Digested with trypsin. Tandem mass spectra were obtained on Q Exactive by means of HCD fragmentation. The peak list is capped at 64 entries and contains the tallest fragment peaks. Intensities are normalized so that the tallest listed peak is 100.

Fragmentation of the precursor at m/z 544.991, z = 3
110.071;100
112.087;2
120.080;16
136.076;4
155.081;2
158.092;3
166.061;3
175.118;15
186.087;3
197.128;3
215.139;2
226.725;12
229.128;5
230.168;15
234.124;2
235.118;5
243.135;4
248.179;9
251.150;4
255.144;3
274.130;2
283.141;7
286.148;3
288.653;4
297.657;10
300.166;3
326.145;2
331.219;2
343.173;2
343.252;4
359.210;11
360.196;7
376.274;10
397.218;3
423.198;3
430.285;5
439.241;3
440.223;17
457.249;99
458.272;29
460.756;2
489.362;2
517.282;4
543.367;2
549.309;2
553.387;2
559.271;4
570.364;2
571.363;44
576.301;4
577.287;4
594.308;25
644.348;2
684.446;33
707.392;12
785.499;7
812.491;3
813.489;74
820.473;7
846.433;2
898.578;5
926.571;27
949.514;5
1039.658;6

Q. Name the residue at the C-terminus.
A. Arginine, symbol R.

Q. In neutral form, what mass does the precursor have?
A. 1631.951 Da = 3 × (m/z − 1.00728).

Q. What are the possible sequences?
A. (+229.16)-EVLLELLHPGQR (almost certain)

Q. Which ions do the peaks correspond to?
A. imm. H = 110.07, y4 = 457.25, b5 = 813.49, b3 = 571.36, b4 = 684.45, b6 = 926.57, y5 = 594.31, y4-NH3 = 440.22, cleaved tag = 230.17, y1 = 175.12, y6 = 707.39, b1 = 359.21, y5 2+ = 297.66, y7 = 820.47, a5 = 785.50, y3 = 360.20, int(PGQ) = 283.14, b7 = 1039.66, a2 = 430.29, int(HP) = 235.12, y8 = 949.51, y4 2+ = 229.13, a6 = 898.58, int(LH) = 251.15, y5-NH3 = 577.29, int(LE) = 243.14, y1-NH3 = 158.09, y2-NH3 = 286.15, y4-H2O = 439.24, int(GQ) = 186.09, a3 = 543.37, int(LE-CO) = 215.14, int(PG) = 155.08, imm. R-NH3 = 112.09, a1 = 331.22, y3-NH3 = 343.17

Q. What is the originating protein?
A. GTP-binding protein OBGC, chloroplastic (OBGL, Q8L7L0), residues 322 to 333 (other genes whose proteins hold it: 1).